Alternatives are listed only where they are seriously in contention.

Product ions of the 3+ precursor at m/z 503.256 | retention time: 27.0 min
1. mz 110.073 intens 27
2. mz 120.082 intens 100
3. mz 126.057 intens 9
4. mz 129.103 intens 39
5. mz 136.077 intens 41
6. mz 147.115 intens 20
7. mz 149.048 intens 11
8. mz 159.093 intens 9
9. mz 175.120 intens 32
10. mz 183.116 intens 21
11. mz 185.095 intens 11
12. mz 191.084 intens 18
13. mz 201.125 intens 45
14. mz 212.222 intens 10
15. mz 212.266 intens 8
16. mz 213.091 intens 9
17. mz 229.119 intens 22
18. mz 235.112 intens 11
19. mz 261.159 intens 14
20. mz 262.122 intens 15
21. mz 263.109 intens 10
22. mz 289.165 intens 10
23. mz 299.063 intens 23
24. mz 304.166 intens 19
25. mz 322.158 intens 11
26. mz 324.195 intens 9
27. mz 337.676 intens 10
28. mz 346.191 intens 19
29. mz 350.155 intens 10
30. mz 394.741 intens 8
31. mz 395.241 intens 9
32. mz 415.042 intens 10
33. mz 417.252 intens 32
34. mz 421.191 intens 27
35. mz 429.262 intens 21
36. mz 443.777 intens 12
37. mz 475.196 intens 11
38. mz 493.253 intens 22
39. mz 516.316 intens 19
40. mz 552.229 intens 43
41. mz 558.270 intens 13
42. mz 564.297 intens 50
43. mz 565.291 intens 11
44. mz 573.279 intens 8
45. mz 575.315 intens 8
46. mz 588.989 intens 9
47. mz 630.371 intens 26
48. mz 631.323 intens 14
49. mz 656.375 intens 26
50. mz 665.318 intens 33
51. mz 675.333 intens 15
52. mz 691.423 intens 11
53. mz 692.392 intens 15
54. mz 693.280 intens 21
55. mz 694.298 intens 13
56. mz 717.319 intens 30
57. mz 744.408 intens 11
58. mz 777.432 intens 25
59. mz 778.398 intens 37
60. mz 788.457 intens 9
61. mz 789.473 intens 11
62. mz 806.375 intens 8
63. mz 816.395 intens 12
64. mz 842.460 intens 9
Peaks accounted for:
175.120,y1
346.191,y3
493.253,y4
564.297,y5
475.196,b4
717.319,b6
816.395,b7
675.333,y6-NH3
350.155,b6-H2O^2+
110.073,immonium H
120.082,immonium F
136.077,immonium Y
Peptide: SSYHLEVQAFNGR (99%)
PTMs: none
Molecular formula: C66H98N20O21
Calculated mass: 1506.7215 Da
Cleavages seen: 7 of 12
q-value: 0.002
Source protein: Neural cell adhesion molecule L1 (L1CAM, P32004)
Protein positions: 889-901
Protein's organism: Homo sapiens
Termini: one end was not made by the enzyme
Order not shown by the fragments: S1-H4, L5-E6, N11-G12

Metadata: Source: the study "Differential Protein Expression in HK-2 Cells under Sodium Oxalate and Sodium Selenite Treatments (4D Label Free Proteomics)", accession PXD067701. The sample originates from Homo sapiens. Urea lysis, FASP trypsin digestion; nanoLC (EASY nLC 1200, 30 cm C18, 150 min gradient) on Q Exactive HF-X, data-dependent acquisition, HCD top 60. The sample: strain: HK-2; material: cells. Digestion enzyme: trypsin. Precursors were fragmented using HCD.